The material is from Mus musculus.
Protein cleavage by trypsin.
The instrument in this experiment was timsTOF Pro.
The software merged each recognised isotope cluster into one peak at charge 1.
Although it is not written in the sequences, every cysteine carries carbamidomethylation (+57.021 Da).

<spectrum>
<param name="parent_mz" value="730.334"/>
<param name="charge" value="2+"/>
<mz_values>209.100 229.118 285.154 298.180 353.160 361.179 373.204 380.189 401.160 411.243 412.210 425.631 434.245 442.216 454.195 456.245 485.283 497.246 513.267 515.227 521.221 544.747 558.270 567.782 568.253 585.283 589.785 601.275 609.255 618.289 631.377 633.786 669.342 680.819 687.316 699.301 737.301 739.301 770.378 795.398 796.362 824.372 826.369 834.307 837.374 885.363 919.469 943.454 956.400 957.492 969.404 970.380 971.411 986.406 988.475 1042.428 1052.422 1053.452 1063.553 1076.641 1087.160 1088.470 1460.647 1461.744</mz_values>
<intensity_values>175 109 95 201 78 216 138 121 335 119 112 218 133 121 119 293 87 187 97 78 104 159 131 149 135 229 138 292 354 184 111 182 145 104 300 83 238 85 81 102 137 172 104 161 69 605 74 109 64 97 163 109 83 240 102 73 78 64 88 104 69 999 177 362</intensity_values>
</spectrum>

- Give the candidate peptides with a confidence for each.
  TGTITTFEHAHNM (99%)

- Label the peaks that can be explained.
  y3 401.160 | y5 609.255 | y7 885.363 | y8 986.406 | b4 373.204 | b9 988.475 | y8-NH3 969.404 | b5-H2O 456.245 | b11-H2O++ 589.785 | int(TFEH) 515.227

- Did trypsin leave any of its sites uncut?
  Missed cleavages: none.

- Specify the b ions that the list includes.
  b4 and b9.